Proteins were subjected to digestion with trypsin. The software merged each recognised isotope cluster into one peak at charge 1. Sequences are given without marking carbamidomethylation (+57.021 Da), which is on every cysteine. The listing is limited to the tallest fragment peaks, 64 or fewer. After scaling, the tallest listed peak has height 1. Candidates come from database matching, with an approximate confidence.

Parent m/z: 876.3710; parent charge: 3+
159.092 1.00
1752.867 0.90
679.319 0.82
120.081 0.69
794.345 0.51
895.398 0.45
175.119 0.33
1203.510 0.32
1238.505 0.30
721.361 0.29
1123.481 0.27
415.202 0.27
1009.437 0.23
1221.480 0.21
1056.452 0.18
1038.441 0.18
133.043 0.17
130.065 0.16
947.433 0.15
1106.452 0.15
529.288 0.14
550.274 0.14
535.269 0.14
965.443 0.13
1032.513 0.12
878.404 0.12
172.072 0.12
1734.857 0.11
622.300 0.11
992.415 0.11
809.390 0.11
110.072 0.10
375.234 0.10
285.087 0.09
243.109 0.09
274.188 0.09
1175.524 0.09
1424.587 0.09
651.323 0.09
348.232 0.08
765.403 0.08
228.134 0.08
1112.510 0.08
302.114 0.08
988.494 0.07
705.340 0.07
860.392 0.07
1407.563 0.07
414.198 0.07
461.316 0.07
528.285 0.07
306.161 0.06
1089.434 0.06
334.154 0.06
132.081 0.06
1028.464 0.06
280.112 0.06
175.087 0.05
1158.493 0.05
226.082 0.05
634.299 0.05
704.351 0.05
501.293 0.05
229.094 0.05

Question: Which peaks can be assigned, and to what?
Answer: y1+ (175.119) | y2+ (274.188) | y3+ (375.234) | y4+ (535.269) | y5+ (622.300) | y6+ (679.319) | y7+ (794.345) | y8+ (895.398) | y9+ (1009.437) | y10+ (1123.481) | y11+ (1238.505) | y12+ (1424.587) | b2+ (172.072) | b3+ (243.109) | b6+ (550.274) | b7+ (651.323) | b9+ (809.390) | b11+ (1056.452) | y9-NH3+ (992.415) | y10-NH3+ (1106.452) | y11-NH3+ (1221.480) | y12-NH3+ (1407.563) | b3-NH3+ (226.082) | b7-NH3+ (634.299) | b8-H2O+ (704.351) | b10-H2O+ (878.404) | b11-H2O+ (1038.441) | a11+ (1028.464) | internal NN (229.094) | internal WD (302.114) | internal FW-CO (306.161) | internal FW (334.154) | imm H (110.072) | imm F (120.081) | imm C(cam) (133.043) | imm W (159.092)

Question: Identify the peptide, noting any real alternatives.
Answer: NGAGLHTASSCFWDNNTDGSCTVR (0.99)

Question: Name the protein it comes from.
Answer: Dynein light chain Tctex-type (LOC118281701, A0A2H1VHV3, Spodoptera frugiperda), residues 76 to 99 (not unique: other genes encoding it, 1).